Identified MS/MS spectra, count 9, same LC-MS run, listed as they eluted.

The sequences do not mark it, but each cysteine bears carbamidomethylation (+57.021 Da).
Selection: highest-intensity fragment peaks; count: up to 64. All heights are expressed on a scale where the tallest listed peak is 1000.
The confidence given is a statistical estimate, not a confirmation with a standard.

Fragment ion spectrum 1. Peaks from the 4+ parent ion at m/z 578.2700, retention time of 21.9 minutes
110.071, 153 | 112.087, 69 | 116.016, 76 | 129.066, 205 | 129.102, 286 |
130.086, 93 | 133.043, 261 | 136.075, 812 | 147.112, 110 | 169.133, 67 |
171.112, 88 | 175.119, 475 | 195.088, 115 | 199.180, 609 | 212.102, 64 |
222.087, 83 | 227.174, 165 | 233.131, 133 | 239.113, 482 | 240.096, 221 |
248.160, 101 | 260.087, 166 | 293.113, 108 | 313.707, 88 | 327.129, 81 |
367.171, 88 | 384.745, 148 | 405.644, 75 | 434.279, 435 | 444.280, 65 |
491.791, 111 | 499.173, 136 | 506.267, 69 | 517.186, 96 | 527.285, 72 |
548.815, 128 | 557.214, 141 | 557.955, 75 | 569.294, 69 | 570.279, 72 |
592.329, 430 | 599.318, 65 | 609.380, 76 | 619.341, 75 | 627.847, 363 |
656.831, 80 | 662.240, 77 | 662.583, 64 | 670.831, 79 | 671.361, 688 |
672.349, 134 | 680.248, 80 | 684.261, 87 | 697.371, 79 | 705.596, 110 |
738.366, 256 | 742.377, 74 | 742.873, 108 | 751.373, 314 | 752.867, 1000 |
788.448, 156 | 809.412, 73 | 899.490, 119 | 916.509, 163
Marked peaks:
175.119 y1 +R
313.707 y5++
384.745 y7++ +AA
434.279 y8++ +V
491.791 y9++ +D
548.815 y10++ +N
592.329 y11++ +S
627.847 y12++ +A
671.361 y13++ +S
751.373 y14++ +C
517.186 b5
680.248 b6 +Y
609.380 y5-NH3
619.341 y12-NH3++
742.377 y14-H2O++
742.873 y14-NH3++
240.096 b2-H2O
327.129 b3-H2O
499.173 b5-H2O
662.240 b6-H2O
171.112 internal-VA
260.087 internal-SGD
293.113 internal-YE
112.087 R-NH3 immonium
133.043 C(cam) immonium
136.075 Y immonium
Candidate peptides:
1. EQSGDYECSASNDVAAPVVRR - good

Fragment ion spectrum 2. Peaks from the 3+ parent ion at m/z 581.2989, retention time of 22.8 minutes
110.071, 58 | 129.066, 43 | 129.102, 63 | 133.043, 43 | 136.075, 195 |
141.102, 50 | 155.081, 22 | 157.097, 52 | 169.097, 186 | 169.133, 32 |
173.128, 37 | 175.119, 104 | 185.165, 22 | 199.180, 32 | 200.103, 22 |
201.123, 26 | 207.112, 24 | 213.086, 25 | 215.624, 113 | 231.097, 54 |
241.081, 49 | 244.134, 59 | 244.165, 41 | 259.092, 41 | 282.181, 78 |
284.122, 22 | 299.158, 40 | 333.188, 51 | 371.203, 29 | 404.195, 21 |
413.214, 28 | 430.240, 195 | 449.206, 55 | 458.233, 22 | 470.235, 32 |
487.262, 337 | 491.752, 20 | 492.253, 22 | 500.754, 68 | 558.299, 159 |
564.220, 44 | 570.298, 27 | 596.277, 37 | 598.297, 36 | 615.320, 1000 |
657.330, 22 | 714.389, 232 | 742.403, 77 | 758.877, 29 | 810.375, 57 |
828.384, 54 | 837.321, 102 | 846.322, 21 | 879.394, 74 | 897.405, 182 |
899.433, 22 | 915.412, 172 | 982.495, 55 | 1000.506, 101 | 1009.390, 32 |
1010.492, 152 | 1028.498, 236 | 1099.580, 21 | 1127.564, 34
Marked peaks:
175.119 y1 +R
333.188 y3 +AS
430.240 y4 +P
215.624 y4++
487.262 y5 +G
244.134 y5++
558.299 y6 +A
615.320 y7 +G
714.389 y8 +V
742.403 y15++
259.092 b2 +EE
828.384 b7
915.412 b8 +S
1028.498 b9 +L
1127.564 b10 +V
413.214 y4-NH3
207.112 y4-NH3++
470.235 y5-NH3
598.297 y7-NH3
299.158 y7-H2O++
241.081 b2-H2O
596.277 b5-H2O
810.375 b7-H2O
897.405 b8-H2O
449.206 b8-H2O++
1010.492 b9-H2O
231.097 a2
1000.506 a9
1099.580 a10
129.066 internal-GA
129.102 internal-VG-CO
141.102 internal-PA-CO
155.081 internal-GP
157.097 internal-VG
169.097 internal-PA
173.128 internal-SL-CO
200.103 internal-AQ
201.123 internal-SL
371.203 internal-RVD
458.233 internal-RVDS
Candidate peptides:
1. EEAQRVDSLVGAGPASR - firm

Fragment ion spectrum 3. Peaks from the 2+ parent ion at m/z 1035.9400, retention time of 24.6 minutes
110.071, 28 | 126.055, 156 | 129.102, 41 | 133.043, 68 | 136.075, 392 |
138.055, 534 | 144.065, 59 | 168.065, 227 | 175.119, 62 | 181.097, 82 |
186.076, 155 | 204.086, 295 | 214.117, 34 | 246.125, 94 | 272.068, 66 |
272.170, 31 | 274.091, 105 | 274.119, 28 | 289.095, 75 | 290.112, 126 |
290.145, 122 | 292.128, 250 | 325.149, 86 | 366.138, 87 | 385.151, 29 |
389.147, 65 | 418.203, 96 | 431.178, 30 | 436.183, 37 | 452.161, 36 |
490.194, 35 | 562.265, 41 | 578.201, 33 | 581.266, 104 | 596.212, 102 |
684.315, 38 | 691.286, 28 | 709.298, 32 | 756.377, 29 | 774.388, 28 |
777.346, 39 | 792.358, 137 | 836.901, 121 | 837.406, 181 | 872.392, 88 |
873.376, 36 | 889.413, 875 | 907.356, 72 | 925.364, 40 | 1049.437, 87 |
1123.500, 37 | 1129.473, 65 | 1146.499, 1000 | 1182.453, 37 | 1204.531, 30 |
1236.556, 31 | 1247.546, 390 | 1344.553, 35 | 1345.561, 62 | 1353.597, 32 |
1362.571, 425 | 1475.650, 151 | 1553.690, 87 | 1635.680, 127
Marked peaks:
290.145 y2 +RD
418.203 y3 +Q
581.266 y4 +Y
792.358 y6 +PN
889.413 y7 +P
1049.437 y8 +C
1146.499 y9 +P
1247.546 y10 +T
1362.571 y11 +D
1475.650 y12 +I
1635.680 y13 +C
436.183 b4
596.212 b5 +C
709.298 b6 +I
925.364 b8 +DT
1182.453 b10 +PC
872.392 y7-NH3
1129.473 y9-NH3
1344.553 y11-H2O
873.376 y14-H2O++
290.112 b3-H2O
578.201 b5-H2O
691.286 b6-H2O
907.356 b8-H2O
246.125 internal-CI-CO
274.119 internal-CI
289.095 internal-QC
292.128 internal-YQ
389.147 internal-CID
452.161 internal-YQC
490.194 internal-CIDT
756.377 internal-PPNYQR
133.043 C(cam) immonium
136.075 Y immonium
Candidate peptides:
1. GSYQCIDTPCPPNYQRD - firm

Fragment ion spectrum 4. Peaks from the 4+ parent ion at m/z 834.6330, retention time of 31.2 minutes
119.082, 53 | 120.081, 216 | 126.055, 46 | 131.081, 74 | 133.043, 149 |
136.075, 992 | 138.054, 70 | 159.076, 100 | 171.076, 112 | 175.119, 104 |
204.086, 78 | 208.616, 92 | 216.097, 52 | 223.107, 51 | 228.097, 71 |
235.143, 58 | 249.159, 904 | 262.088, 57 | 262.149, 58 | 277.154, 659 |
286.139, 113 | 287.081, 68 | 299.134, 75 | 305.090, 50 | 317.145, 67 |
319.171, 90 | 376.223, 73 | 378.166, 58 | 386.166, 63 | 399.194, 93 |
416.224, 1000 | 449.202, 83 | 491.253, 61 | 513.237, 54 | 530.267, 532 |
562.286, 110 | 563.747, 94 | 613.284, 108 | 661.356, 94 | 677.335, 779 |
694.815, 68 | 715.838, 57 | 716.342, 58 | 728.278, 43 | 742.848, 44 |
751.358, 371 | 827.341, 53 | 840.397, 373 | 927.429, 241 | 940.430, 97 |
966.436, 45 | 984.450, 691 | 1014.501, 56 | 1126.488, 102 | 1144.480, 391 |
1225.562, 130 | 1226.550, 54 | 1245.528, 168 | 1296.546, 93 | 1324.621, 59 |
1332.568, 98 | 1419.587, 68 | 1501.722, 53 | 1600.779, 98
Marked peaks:
175.119 y1 +R
262.149 y2 +S
319.171 y3 +G
416.224 y4 +P
208.616 y4++
530.267 y5 +N
677.335 y6 +F
840.397 y7 +Y
927.429 y8 +S
984.450 y9 +G
1144.480 y10 +C
1245.528 y11 +T
1332.568 y12 +S
1419.587 y13 +S
277.154 b2 +IY
376.223 b3 +V
491.253 b4 +D
562.286 b5 +A
661.356 b6 +V
715.838 b13++
751.358 b14++ +A
1600.779 b15 +V
399.194 y4-NH3
513.237 y5-NH3
966.436 y9-H2O
742.848 b14-NH3++
249.159 a2
131.081 internal-SA-CO
159.076 internal-SA
216.097 internal-SAG
286.139 internal-VDA
287.081 internal-CGS-H2O
305.090 internal-CGS
317.145 internal-SAGT
378.166 internal-YVD
449.202 internal-YVDA
120.081 F immonium
133.043 C(cam) immonium
136.075 Y immonium
716.342 b13++ isotope
Candidate peptides:
1. IYVDAVINHM(ox)SGNAVSAGTSSTCGSYFNPGSR - firm

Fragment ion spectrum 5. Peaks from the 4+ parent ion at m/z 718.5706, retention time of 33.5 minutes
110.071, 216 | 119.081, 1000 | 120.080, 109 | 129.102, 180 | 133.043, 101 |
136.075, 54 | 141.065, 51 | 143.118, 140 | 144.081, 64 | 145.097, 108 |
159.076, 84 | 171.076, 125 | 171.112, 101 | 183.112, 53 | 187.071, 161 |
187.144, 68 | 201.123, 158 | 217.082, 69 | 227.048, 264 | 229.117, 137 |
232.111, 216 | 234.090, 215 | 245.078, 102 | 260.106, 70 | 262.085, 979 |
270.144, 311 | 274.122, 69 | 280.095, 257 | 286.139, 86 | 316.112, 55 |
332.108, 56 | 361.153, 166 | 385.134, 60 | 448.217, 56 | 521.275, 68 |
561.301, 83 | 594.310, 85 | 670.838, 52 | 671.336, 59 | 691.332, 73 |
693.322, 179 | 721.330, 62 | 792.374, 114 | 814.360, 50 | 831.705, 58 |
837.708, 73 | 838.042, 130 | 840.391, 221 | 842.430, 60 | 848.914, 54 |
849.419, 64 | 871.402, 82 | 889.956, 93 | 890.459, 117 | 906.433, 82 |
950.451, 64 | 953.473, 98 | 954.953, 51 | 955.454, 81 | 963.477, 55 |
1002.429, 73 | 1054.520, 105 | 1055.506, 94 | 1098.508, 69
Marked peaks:
280.095 y2 +CT
521.275 y4 +KL
693.322 y6 +GD
840.391 y7 +F
953.473 y8 +L
1054.520 y9 +T
954.953 y16++
1098.508 y19++ +SAE
837.708 y22+++ +ADE
262.085 b2 +TC
361.153 b3 +V
234.090 a2
286.139 internal-VAD
316.112 internal-ADE
332.108 internal-DES
448.217 internal-FGDK
110.071 H immonium
120.080 F immonium
133.043 C(cam) immonium
838.042 y22+++ isotope
955.454 y16++ isotope
Candidate peptides:
1. TCVADESAENCDKSLHTLFGDKLCT - good

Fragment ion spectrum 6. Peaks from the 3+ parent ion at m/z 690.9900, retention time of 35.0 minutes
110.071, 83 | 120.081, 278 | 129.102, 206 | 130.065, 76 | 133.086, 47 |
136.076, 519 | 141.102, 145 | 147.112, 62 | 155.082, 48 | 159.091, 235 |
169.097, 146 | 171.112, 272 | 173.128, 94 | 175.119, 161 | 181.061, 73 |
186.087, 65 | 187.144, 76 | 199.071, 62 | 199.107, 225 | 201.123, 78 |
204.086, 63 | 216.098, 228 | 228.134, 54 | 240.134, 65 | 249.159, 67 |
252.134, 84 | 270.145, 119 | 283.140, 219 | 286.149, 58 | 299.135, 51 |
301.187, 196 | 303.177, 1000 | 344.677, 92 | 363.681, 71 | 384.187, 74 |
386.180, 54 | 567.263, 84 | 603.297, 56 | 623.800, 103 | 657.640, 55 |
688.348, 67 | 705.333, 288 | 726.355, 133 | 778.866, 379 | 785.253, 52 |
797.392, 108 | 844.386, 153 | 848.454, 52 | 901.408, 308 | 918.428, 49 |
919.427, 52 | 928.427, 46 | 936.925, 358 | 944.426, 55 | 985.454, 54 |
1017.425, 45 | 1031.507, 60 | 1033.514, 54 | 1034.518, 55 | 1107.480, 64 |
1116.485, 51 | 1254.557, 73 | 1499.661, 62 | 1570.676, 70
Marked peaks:
175.119 y1 +R
303.177 y2 +Q
688.348 y5 +NRD
344.677 y5++
567.263 y9++
623.800 y10++ +I
705.333 y11++ +Y
778.866 y12++ +F
844.386 y13++ +M
901.408 y14++ +N
936.925 y15++ +A
985.454 y16++ +P
199.107 b2 +TP
270.145 b3 +A
384.187 b4 +N
286.149 y2-NH3
1017.425 y8-NH3
1116.485 y9-NH3
252.134 b3-H2O
171.112 a2
141.102 internal-PA-CO
169.097 internal-PA
186.087 internal-AN
283.140 internal-PAN
386.180 internal-DNR
120.081 F immonium
136.076 Y immonium
Candidate peptides:
1. TPANMFYIVACDNRDQR - firm

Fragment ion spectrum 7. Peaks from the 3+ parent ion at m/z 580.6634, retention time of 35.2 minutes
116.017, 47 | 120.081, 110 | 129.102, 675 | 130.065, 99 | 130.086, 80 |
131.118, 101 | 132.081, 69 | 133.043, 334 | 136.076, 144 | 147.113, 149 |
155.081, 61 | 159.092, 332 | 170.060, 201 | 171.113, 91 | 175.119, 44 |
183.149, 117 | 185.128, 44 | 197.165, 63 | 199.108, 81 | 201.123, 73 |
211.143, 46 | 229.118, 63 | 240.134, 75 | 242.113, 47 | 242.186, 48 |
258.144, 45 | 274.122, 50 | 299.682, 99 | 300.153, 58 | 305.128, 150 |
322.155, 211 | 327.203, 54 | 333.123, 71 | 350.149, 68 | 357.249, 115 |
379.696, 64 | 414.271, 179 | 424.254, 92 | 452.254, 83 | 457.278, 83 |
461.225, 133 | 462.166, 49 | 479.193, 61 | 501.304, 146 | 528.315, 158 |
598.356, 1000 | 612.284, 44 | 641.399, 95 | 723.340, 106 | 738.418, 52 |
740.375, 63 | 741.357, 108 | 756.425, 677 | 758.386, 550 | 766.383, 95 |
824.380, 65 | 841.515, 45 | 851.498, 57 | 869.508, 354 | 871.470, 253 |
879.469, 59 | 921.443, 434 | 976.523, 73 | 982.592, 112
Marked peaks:
147.113 y1 +K
357.249 y3 +PI
414.271 y4 +G
501.304 y5 +S
598.356 y6 +P
299.682 y6++
758.386 y7 +C
379.696 y7++
871.470 y8 +L
457.278 b5
528.315 b6 +A
641.399 b7 +L
756.425 b8 +D
869.508 b9 +I
982.592 b10 +L
129.102 y1-H2O
130.086 y1-NH3
242.186 y2-H2O
740.375 y7-H2O
741.357 y7-NH3
738.418 b8-H2O
851.498 b9-H2O
841.515 a9
155.081 internal-GP
183.149 internal-PI-CO
185.128 internal-AL
201.123 internal-TV
211.143 internal-PI
229.118 internal-LD
240.134 internal-TVG-H2O
242.113 internal-PSG
258.144 internal-TVG
274.122 internal-LC
300.153 internal-ALD
452.254 internal-PSGPI
133.043 C(cam) immonium
Candidate peptides:
1. KTVGAALDILCPSGPIK - firm

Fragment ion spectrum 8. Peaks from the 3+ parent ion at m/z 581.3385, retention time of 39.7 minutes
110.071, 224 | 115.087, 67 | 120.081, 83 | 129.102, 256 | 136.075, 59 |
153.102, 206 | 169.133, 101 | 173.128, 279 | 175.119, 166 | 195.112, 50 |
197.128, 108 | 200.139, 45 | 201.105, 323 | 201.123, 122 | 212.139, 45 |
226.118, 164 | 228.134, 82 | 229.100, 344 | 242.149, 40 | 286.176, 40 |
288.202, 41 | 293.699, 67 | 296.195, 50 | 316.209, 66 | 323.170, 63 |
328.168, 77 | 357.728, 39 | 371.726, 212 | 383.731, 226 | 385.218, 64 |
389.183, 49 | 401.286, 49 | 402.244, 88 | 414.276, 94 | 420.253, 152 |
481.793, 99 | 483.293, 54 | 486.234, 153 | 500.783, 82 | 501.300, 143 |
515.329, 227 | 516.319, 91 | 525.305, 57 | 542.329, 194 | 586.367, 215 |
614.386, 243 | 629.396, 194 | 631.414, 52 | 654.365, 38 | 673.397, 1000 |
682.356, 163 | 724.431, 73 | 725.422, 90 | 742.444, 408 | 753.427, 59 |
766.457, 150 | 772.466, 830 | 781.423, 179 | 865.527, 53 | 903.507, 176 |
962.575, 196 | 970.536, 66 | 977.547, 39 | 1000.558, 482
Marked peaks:
175.119 y1 +R
288.202 y2 +I
402.244 y3 +N
515.329 y4 +L
586.367 y5 +A
673.397 y6 +S
772.466 y7 +V
903.507 y8 +M
1000.558 y9 +P
500.783 y9++
201.123 b2 +SL
501.300 b5 +KTA
614.386 b6 +L
742.444 b7 +Q
371.726 b7++
420.253 b8++ +P
970.536 b9 +M
385.218 y3-NH3
483.293 b5-H2O
242.149 b5-H2O++
724.431 b7-H2O
725.422 b7-NH3
173.128 a2
200.139 internal-LN-CO
201.105 internal-PM-CO
226.118 internal-QP
228.134 internal-LN
229.100 internal-PM
286.176 internal-TAL
328.168 internal-PMV
389.183 internal-MVSA
486.234 internal-PMVSA
Candidate peptides:
1. SLKTALQPMVSALNIR - firm

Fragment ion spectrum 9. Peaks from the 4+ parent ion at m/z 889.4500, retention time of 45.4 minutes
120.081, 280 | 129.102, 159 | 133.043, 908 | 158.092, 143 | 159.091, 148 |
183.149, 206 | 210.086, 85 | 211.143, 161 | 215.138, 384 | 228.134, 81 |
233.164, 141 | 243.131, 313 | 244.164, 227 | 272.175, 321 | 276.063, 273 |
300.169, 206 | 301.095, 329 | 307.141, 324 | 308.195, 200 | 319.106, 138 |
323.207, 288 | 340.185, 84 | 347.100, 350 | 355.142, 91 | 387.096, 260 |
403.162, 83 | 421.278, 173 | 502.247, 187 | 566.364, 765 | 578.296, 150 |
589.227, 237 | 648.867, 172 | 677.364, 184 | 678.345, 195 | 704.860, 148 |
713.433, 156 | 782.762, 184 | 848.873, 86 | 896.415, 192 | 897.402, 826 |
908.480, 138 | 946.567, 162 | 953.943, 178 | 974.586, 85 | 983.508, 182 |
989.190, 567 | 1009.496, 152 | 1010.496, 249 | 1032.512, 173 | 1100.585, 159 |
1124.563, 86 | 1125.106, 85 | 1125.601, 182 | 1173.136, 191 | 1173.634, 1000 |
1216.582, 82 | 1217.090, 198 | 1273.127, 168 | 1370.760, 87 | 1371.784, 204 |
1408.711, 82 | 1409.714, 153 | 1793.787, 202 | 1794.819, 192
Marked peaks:
307.141 y2 +CK
578.296 y5 +GTI
677.364 y6 +V
848.873 y14++
1793.787 y15 +P
897.402 y15++
953.943 y16++ +L
1010.496 y17++ +L
1216.582 y21++
1273.127 y22++ +L
989.190 y26+++
243.131 b2 +LE
403.162 b3 +C
589.227 b5 +DA
896.415 b8 +PPI
1009.496 b9 +I
129.102 y1-H2O
1125.601 b20-H2O++
215.138 a2
308.195 internal-PPI
347.100 internal-CDA
421.278 internal-PPII
133.043 C(cam) immonium
1217.090 y21++ isotope
Candidate peptides:
1. LECDAPPIILNANLLLPHCLQDNHDVGTICK picked at isotope +1 - good

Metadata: The sample was prepared from Homo sapiens. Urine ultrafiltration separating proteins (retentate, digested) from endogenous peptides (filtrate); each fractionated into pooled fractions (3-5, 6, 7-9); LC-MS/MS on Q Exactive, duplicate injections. Recorded for this sample: material: urine; clinical group: healthy; extract: protein fraction (ultrafiltration retentate, digested); fraction: fraction 6; method: LC-MS/MS, Q Exactive. Dissociation method: HCD.